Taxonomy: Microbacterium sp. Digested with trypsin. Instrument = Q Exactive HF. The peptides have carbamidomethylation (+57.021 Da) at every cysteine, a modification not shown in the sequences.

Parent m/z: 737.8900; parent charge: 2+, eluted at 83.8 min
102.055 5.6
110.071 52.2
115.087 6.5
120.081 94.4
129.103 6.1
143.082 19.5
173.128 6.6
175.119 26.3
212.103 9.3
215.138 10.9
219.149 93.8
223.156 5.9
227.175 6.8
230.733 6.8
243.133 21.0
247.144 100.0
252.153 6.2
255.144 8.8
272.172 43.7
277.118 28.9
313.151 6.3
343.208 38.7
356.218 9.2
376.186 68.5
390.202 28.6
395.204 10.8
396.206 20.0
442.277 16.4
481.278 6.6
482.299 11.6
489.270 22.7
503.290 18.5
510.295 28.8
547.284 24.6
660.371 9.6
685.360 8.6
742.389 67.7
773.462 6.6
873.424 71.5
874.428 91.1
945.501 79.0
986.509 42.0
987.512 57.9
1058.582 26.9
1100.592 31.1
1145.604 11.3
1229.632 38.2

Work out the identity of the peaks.
| m/z | ion |
|---|---|
| 175.12 | y1 +R |
| 272.17 | y2 +P |
| 343.21 | y3 +A |
| 442.28 | y4 +V |
| 685.36 | y6 +NE |
| 742.39 | y7 +G |
| 873.42 | y8 +M |
| 986.51 | y9 +L |
| 247.14 | b2 +VF |
| 376.19 | b3 +E |
| 489.27 | b4 +L |
| 255.14 | y2-NH3 |
| 219.15 | a2 |
| 215.14 | internal EL-CO |
| 227.18 | internal LL |
| 243.13 | internal EL |
| 277.12 | internal FE |
| 356.22 | internal ELL |
| 390.20 | internal FEL |
| 102.06 | Imm-E |
| 120.08 | Imm-F |

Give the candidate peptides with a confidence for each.
VFELLMGNEVAPR
Certainty: 99%
Probable second peptide in the scan: AASTSIGDLLGEVSR, charge 2, m/z 738.39; its peaks: b2 143.08, y5 547.28, y6 660.37, y9 945.50, y10 1058.58